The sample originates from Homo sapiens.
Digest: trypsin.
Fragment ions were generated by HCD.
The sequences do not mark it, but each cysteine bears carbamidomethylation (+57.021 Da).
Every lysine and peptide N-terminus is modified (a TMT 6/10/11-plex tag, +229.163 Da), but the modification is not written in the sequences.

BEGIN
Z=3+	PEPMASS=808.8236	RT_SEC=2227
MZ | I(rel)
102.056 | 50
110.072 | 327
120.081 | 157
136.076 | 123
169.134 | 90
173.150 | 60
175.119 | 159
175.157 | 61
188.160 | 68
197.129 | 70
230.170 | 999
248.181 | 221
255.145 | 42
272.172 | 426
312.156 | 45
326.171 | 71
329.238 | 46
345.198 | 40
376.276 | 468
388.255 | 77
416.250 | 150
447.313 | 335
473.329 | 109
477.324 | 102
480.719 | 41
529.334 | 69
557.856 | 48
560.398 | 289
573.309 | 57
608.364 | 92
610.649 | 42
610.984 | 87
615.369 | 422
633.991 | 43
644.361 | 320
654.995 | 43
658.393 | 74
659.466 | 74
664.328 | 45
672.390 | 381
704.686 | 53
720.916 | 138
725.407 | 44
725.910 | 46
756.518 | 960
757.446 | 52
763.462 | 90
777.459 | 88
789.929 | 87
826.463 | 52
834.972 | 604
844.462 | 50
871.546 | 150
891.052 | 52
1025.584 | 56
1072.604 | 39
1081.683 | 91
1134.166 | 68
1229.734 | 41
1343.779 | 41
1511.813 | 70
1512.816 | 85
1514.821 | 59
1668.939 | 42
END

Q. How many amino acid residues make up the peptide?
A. Number of residues: 15.

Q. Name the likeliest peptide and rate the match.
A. WLDLKDNPLDPVLAK - very strong, 99%

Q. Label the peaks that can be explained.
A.
* 169.134 = internal-PV-28
* 197.129 = internal-PV
* 230.170 = cleaved tag
* 312.156 = internal-DPV
* 326.171 = internal-PLD
* 376.276 = y1
* 388.255 = a1
* 416.250 = b1
* 447.313 = y2
* 529.334 = b2
* 557.856 = b5^2+
* 560.398 = y3
* 615.369 = b6^2+
* 644.361 = b3
* 659.466 = y4
* 672.390 = b7^2+
* 720.916 = b8^2+
* 756.518 = y5
* 757.446 = b4
* 777.459 = b9^2+
* 826.463 = b10-17^2+
* 834.972 = b10^2+
* 871.546 = y6
* 891.052 = y12^2+
* 1081.683 = y8
* 1229.734 = b6
* 1343.779 = b7
* 1668.939 = b10

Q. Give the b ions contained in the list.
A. b1, b2, b3, b4, b5, b6, b7, b8, b9 and b10.

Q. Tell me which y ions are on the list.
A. y1, y2, y3, y4, y5, y6, y8 and y12.

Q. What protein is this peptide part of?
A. Leucine-rich repeat-containing protein 59 (LRRC59, Q96AG4), residues 112 to 126.